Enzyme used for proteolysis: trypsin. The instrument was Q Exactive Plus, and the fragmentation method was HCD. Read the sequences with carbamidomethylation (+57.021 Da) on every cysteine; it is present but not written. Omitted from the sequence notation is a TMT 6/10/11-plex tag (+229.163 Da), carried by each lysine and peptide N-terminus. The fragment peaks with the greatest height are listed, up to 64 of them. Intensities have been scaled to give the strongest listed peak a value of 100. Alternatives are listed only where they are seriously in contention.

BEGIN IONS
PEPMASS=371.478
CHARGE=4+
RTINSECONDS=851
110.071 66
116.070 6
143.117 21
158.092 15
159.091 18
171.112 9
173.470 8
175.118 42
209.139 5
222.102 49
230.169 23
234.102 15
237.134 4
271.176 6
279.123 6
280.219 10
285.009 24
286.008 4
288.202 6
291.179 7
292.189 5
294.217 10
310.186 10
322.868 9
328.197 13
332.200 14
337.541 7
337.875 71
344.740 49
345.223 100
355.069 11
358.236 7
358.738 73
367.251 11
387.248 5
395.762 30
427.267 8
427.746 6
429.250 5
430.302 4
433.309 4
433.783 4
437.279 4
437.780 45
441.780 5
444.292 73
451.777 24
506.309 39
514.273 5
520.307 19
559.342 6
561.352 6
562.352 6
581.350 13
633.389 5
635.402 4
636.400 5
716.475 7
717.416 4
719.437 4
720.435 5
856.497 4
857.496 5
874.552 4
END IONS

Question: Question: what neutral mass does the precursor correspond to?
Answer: 1481.883 Da, obtained as 4 × (m/z − 1.00728).

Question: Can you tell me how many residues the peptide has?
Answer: Residues: 8.

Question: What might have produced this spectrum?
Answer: KEWHVGIR
Estimated probability: 0.99

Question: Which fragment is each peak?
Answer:
110.071,immonium H
143.117,internal GI-CO
158.092,y(1)-NH3
159.091,immonium W
171.112,internal GI
175.118,y(1)
209.139,internal HV-CO
230.169,tag ion
237.134,internal HV
271.176,y(2)-NH3
288.202,y(2)
291.179,y(5)++
294.217,b(1)++
328.197,y(3)-NH3
345.223,y(3)
358.738,b(2)++
427.267,y(4)-NH3
444.292,y(4)
451.777,b(3)++
520.307,b(4)++
581.350,y(5)
716.475,b(2)
874.552,a(3)